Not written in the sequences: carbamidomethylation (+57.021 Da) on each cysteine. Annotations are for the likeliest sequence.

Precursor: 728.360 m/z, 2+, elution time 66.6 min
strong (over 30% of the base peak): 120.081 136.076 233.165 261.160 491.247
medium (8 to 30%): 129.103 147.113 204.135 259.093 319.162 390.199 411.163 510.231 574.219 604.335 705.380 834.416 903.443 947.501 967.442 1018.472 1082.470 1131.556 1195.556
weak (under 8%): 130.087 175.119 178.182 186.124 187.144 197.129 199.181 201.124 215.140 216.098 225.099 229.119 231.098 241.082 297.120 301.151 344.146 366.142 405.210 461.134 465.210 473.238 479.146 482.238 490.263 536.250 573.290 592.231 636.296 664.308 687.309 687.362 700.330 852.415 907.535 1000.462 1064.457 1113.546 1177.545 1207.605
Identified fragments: 120.081 (imm(F)) | 129.103 (y1-H2O) | 130.087 (y1-NH3) | 147.113 (y1) | 186.124 (y2-H2O) | 187.144 (int TI-CO) | 197.129 (int TI-H2O) | 201.124 (int LD-CO) | 204.135 (y2) | 215.140 (int TI) | 229.119 (int LD) | 233.165 (a2) | 261.160 (b2) | 301.151 (y3-H2O) | 319.162 (y3) | 344.146 (int LDD) | 390.199 (y4) | 473.238 (y5-H2O) | 479.146 (int DDM[Oxidation]T) | 491.247 (y5) | 604.335 (y6) | 705.380 (y7) | 852.415 (y8) | 903.443 (y9-CH4SO) | 967.442 (y9) | 1018.472 (y10-CH4SO) | 1064.457 (y10-H2O) | 1082.470 (y10) | 1131.556 (y11-CH4SO) | 1177.545 (y11-H2O) | 1195.556 (y11)
Interpretation: FLLDDM[Oxidation]TITAN[Deamidated]GK
Probability correct: 99%
Competing matches: -
Modifications: oxidation on M6 and deamidation on N11 | Formula: C63H102N14O23S | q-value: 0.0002 | Residues whose order the peaks leave open: F1-L2

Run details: The peptides come from proteins digested with trypsin. Recorded with HCD fragmentation (instrument: Orbitrap Fusion Lumos).